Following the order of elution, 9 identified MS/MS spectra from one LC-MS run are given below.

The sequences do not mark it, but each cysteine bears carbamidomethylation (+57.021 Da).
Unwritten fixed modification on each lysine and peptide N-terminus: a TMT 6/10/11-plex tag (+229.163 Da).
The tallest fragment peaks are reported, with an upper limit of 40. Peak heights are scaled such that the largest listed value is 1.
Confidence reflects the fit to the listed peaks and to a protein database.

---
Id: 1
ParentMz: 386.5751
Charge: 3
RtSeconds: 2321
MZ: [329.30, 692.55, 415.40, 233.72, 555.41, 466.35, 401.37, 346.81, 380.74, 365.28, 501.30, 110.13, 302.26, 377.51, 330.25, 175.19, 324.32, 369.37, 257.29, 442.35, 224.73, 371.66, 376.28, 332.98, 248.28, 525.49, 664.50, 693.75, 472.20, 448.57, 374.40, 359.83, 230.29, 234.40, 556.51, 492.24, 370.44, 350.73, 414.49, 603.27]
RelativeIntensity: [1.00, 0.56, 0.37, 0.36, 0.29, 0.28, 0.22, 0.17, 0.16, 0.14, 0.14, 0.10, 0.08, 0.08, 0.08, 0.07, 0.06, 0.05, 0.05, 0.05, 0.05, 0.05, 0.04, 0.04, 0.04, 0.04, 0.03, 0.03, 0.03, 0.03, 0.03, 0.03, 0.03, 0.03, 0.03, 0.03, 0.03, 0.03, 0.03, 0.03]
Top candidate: VLLHHPGR
Estimated probability: 99%
Lower-ranked matches: nothing close
Modified residues: only the fixed ones
Peak assignments: 175.19 [y1], 466.35 [y4], 233.72 [y4++], 302.26 [y5++], 442.35 [b2], 555.41 [b3], 692.55 [b4], 346.81 [b4++], 329.30 [y3 or b1], 415.40 [y7++ or b5++], 380.74 [p-H2O+++], 110.13 [Imm-H], 556.51 [b3 13C], 693.75 [b4 13C]

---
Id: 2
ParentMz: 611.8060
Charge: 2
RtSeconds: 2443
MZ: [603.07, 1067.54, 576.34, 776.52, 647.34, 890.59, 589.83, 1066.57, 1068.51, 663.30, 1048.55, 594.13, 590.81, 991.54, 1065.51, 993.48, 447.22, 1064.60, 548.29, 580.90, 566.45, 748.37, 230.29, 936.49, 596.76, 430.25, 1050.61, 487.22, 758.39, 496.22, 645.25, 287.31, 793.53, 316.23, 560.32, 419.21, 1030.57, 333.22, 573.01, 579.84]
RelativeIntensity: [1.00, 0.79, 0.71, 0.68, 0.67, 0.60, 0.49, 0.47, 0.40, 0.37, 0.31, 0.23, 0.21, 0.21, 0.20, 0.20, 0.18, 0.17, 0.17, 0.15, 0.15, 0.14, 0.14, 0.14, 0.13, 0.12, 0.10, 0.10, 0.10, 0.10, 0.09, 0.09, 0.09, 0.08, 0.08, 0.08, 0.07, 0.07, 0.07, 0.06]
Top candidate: GCESLNTGR
Estimated probability: 99%
Lower-ranked matches: nothing close
Modified residues: only the fixed ones
Peak assignments: 333.22 [y3], 560.32 [y5], 647.34 [y6], 776.52 [y7], 936.49 [y8], 287.31 [b1], 576.34 [b3], 663.30 [b4], 890.59 [b6], 991.54 [b7], 1048.55 [b8], 316.23 [y3-NH3], 645.25 [b4-H2O], 1030.57 [b8-H2O], 419.21 [a2], 548.29 [a3], 430.25 [y4-NH3 or b2-NH3], 447.22 [b2 or y4], 758.39 [b5-H2O or y7-H2O], 603.07 [p-H2O++]

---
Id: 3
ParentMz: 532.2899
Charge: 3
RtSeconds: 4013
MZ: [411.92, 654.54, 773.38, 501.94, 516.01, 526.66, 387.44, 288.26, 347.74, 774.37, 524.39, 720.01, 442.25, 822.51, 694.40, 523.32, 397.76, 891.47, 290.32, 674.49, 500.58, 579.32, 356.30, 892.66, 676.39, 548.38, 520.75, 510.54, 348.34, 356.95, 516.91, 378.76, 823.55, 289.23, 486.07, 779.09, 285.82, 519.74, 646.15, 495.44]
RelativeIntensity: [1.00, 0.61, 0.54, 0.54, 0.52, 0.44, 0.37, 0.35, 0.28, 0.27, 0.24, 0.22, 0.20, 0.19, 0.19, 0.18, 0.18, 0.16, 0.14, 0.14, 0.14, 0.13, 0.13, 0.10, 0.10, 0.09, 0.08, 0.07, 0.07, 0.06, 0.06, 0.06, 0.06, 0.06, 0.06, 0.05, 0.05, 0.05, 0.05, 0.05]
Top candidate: IVHDQPQMEIR
Estimated probability: 99%
Lower-ranked matches: nothing close
Modified residues: only the fixed ones
Peak assignments: 288.26 [y2], 548.38 [y4], 773.38 [y6], 387.44 [y6++], 442.25 [b2], 579.32 [b3], 290.32 [b3++], 694.40 [b4], 347.74 [b4++], 822.51 [b5], 411.92 [b5++], 524.39 [b7++], 654.54 [b9++], 676.39 [y5 or b4-H2O], 526.66 [p-H2O+++], 774.37 [y6 13C], 823.55 [b5 13C]

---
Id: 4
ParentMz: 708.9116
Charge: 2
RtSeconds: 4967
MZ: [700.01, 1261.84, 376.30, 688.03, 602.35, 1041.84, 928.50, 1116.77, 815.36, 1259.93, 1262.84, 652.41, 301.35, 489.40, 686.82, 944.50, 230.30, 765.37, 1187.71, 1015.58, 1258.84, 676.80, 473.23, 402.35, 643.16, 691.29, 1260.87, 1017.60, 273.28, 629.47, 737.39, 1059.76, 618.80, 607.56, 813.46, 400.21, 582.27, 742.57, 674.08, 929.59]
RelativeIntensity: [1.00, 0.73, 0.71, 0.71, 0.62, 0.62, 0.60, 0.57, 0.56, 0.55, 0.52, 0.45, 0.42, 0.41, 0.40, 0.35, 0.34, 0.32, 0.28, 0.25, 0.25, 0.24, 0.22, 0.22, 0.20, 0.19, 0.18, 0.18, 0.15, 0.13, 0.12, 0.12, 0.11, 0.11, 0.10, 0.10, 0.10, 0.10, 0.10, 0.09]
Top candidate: ATAEYYIK
Estimated probability: 99%
Lower-ranked matches: nothing close
Modified residues: only the fixed ones
Peak assignments: 376.30 [y1], 489.40 [y2], 652.41 [y3], 815.36 [y4], 944.50 [y5], 1015.58 [y6], 1116.77 [y7], 301.35 [b1], 402.35 [b2], 473.23 [b3], 602.35 [b4], 765.37 [b5], 928.50 [b6], 273.28 [a1], 737.39 [a5], 700.01 [p-H2O++], 929.59 [b6 13C]

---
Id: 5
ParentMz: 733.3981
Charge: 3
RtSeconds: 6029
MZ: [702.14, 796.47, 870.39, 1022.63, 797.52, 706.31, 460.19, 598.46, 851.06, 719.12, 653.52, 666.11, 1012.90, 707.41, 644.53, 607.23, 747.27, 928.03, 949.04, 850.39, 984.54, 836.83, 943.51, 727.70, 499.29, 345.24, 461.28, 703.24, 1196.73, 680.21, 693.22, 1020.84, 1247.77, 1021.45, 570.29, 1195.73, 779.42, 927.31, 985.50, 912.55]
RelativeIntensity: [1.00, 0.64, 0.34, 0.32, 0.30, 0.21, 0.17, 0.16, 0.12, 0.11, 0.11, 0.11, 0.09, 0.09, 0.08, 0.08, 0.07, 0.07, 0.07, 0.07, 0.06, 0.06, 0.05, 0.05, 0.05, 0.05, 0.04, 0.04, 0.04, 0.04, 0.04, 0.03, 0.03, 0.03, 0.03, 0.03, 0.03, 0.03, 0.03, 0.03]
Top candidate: DDFVPQTVRDPSLPVAGR
Estimated probability: 90%
Lower-ranked matches: nothing close
Modified residues: only the fixed ones
Peak assignments: 499.29 [y5], 796.47 [y8], 870.39 [y16++], 345.24 [b1], 460.19 [b2], 607.23 [b3], 706.31 [b4], 644.53 [b9++], 702.14 [b10++], 850.39 [b13++], 1012.90 [b17++], 779.42 [y8-NH3], 461.28 [b2 13C], 707.41 [b4 13C], 797.52 [y8 13C]

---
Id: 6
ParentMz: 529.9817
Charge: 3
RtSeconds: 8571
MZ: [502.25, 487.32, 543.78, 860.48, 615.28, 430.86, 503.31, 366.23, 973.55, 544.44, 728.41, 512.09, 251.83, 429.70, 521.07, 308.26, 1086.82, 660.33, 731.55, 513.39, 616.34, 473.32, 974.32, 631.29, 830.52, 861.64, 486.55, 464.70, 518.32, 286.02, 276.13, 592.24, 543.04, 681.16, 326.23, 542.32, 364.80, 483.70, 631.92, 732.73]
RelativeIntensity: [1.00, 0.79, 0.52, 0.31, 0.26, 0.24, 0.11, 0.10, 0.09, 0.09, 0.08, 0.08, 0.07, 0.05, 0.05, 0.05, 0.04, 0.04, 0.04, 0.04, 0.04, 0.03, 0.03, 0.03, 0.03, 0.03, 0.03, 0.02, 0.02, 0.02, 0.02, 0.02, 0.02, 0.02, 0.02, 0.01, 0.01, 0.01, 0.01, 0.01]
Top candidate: GLIFAEILPETR
Estimated probability: 99%
Lower-ranked matches: nothing close
Modified residues: only the fixed ones
Peak assignments: 276.13 [y2], 502.25 [y4], 251.83 [y4++], 615.28 [y5], 308.26 [y5++], 728.41 [y6], 429.70 [y7++], 464.70 [y8++], 513.39 [b3], 660.33 [b4], 731.55 [b5], 366.23 [b5++], 860.48 [b6], 430.86 [b6++], 973.55 [b7], 487.32 [b7++], 543.78 [b8++], 503.31 [y4 13C], 616.34 [y5 13C], 732.73 [b5 13C], 861.64 [b6 13C]

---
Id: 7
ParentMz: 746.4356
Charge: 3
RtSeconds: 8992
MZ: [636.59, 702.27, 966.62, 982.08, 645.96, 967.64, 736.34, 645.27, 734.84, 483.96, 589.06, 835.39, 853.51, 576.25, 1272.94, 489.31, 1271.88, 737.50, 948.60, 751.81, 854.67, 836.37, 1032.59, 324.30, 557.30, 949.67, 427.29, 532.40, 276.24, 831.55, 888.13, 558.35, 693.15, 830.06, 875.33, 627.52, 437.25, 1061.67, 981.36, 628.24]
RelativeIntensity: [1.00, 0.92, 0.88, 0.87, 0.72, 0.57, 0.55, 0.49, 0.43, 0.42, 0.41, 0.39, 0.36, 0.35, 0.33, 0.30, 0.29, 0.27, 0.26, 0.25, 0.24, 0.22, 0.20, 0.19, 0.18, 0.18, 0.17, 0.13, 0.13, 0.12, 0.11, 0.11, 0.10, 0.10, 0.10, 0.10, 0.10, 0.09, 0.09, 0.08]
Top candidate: VVEPAQIPILLVCSNVTR
Estimated probability: 99%
Lower-ranked matches: nothing close
Modified residues: only the fixed ones
Peak assignments: 276.24 [y2], 489.31 [y4], 576.25 [y5], 736.34 [y6], 835.39 [y7], 1061.67 [y9], 557.30 [b3], 853.51 [b6], 427.29 [b6++], 966.62 [b7], 483.96 [b7++], 532.40 [b8++], 589.06 [b9++], 645.27 [b10++], 702.27 [b11++], 751.81 [b12++], 831.55 [b13++], 875.33 [b14++], 1032.59 [b17++], 627.52 [y11-H2O++], 636.59 [y11++ or b10-H2O++], 693.15 [y12++ or b11-H2O++], 948.60 [y8 or b7-H2O], 1271.88 [b10-H2O or y11], 737.50 [y6 13C], 836.37 [y7 13C], 854.67 [b6 13C], 967.64 [b7 13C]

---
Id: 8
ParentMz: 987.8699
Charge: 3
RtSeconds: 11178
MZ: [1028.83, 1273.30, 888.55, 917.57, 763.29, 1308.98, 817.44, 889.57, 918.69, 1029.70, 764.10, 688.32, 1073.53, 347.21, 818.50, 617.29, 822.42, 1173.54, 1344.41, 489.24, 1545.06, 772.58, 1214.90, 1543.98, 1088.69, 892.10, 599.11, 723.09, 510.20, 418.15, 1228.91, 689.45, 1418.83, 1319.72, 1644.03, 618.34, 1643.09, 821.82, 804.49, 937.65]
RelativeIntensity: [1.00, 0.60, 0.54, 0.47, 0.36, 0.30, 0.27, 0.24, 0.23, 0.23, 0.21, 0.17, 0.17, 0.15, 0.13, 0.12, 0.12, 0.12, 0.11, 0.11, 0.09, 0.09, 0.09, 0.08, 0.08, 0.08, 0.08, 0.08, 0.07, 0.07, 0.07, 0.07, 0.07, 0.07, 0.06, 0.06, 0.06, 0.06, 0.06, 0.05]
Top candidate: VLAAYGIPTVETVVCATVAEAQAAATR
Estimated probability: 99%
Lower-ranked matches: nothing close
Modified residues: only the fixed ones
Peak assignments: 347.21 [y3], 418.15 [y4], 489.24 [y5], 617.29 [y6], 688.32 [y7], 817.44 [y8], 888.55 [y9], 1088.69 [y11], 1319.72 [y13], 1418.83 [y14], 804.49 [b6], 917.57 [b7], 1214.90 [b10], 723.09 [b12++], 1543.98 [b13], 772.58 [b13++], 1643.09 [b14], 822.42 [b14++], 937.65 [b16++], 1073.53 [b19++], 1173.54 [b21++], 763.29 [b13-H2O++], 1028.83 [b18-H2O++], 618.34 [y6 13C], 689.45 [y7 13C], 818.50 [y8 13C], 889.57 [y9 13C], 918.69 [b7 13C], 1545.06 [b13 13C], 1644.03 [b14 13C]

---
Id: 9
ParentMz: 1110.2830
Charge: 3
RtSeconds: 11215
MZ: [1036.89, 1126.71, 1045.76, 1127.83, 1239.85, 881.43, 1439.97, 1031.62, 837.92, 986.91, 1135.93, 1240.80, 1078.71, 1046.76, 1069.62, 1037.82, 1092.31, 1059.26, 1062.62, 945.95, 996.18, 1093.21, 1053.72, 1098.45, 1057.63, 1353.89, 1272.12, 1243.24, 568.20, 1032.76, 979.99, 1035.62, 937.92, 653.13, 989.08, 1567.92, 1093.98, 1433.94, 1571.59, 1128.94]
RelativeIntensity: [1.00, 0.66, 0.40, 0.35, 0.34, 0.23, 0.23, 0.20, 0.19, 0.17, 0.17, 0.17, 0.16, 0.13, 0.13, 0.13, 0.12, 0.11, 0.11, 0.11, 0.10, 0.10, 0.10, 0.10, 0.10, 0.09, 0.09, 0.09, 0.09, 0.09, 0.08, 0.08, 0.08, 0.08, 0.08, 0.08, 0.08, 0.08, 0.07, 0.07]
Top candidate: LEHVNNVVGIEQLSQSLLPAIIELAEDR
Estimated probability: 90%
Lower-ranked matches: nothing close
Modified residues: only the fixed ones
Peak assignments: 1126.71 [y10], 1239.85 [y11], 1439.97 [y13], 1567.92 [y14], 1069.62 [y19++], 1098.45 [y20++], 1035.62 [b7], 568.20 [b8++], 653.13 [b10++], 1433.94 [b11], 881.43 [b14++], 945.95 [b15++], 989.08 [b16++], 1045.76 [b17++], 1036.89 [b17-H2O++], 1127.83 [y10 13C], 1240.80 [y11 13C]

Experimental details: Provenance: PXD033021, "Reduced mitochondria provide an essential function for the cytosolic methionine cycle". In terms of species, the sample is from Paratrimastix pyriformis. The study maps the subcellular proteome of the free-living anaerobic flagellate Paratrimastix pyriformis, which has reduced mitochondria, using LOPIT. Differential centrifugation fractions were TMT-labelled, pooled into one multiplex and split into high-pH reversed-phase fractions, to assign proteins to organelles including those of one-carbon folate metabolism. The sample: material: cells; tmt channels: differential centrifugation subcellular fractions (LOPIT). The protein sample was treated with trypsin for digestion. Instrument: Orbitrap Fusion; fragmentation: CID. MS2 resolution: low (0.5 m/z tolerance).